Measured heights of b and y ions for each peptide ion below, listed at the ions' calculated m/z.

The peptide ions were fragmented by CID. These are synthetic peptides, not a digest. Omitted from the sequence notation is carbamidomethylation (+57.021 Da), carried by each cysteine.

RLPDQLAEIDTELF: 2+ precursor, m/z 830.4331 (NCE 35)
<peaks>
x=270.1924 y=1 (b2)
x=279.1703 y=4 (y2)
x=482.2722 y=2 (b4)
x=509.2606 y=1 (y4)
x=518.7929 y=2 (b9++)
x=576.3064 y=1 (b10++)
x=610.3307 y=3 (b5)
x=624.2875 y=4 (y5)
x=626.8303 y=11 (b11++)
x=691.3515 y=64 (b12++)
x=723.4148 y=7 (b6)
x=737.3716 y=6 (y6)
x=747.8936 y=100 (b13++)
x=794.4519 y=12 (b7)
x=866.4142 y=3 (y7)
x=923.4945 y=18 (b8)
x=937.4513 y=3 (y8)
x=1036.5786 y=36 (b9)
x=1050.5354 y=1 (y9)
x=1151.6055 y=9 (b10)
x=1178.5940 y=1 (y10)
x=1252.6532 y=6 (b11)
x=1381.6958 y=19 (b12)
x=1390.6737 y=3 (y12)
</peaks>

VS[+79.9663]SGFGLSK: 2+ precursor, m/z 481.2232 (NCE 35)
<peaks>
x=147.1128 y=4 (y1)
x=234.1448 y=35 (y2)
x=267.0740 y=28 (b2)
x=347.2289 y=8 (y3)
x=348.1898 y=2 (y7++)
x=354.1061 y=1 (b3)
x=404.2504 y=43 (y4)
x=411.1275 y=8 (b4)
x=431.6890 y=19 (y8++)
x=551.3188 y=12 (y5)
x=558.1960 y=3 (b5)
x=608.3402 y=23 (y6)
x=615.2174 y=7 (b6)
x=695.3723 y=100 (y7)
x=728.3015 y=5 (b7)
x=815.3335 y=2 (b8)
x=862.3706 y=36 (y8)
</peaks>

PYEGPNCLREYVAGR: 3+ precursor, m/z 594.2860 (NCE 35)
<peaks>
x=261.1234 y=9 (b2)
x=390.1660 y=5 (b3)
x=402.2459 y=1 (y4)
x=425.7301 y=1 (y7++)
x=447.1874 y=2 (b4)
x=482.2722 y=1 (y8++)
x=562.2875 y=3 (y9++)
x=565.3093 y=1 (y5)
x=667.8353 y=14 (y11++)
x=696.3461 y=33 (y12++)
x=760.8674 y=100 (y13++)
x=842.3990 y=34 (y14++)
</peaks>

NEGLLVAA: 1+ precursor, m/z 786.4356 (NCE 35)
<peaks>
x=244.0928 y=2 (b2)
x=301.1143 y=4 (b3)
x=373.2445 y=3 (y4)
x=414.1983 y=11 (b4)
x=527.2824 y=31 (b5)
x=543.3501 y=2 (y6)
x=626.3508 y=100 (b6)
x=672.3926 y=2 (y7)
x=697.3879 y=48 (b7)
</peaks>

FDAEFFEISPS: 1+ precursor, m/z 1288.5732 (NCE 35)
<peaks>
x=463.1823 y=2 (b4)
x=532.2613 y=8 (y5)
x=610.2507 y=5 (b5)
x=679.3297 y=19 (y6)
x=757.3192 y=6 (b6)
x=826.3981 y=17 (y7)
x=886.3618 y=23 (b7)
x=955.4407 y=46 (y8)
x=999.4458 y=93 (b8)
x=1026.4779 y=2 (y9)
x=1086.4779 y=100 (b9)
x=1183.5306 y=20 (b10)
</peaks>

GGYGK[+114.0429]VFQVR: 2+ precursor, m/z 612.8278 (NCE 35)
<peaks>
x=175.1190 y=4 (y1)
x=274.1874 y=18 (y2)
x=278.1135 y=2 (b3)
x=335.1350 y=3 (b4)
x=402.2459 y=37 (y3)
x=445.7640 y=13 (y6++)
x=474.2747 y=28 (y7++)
x=549.3143 y=90 (y4)
x=555.8063 y=100 (y8++)
x=577.2729 y=40 (b5)
x=584.3171 y=12 (y9++)
x=648.3828 y=91 (y5)
x=676.3413 y=43 (b6)
x=823.4097 y=24 (b7)
x=890.5207 y=11 (y6)
x=947.5421 y=20 (y7)
x=951.4683 y=15 (b8)
x=1050.5367 y=20 (b9)
</peaks>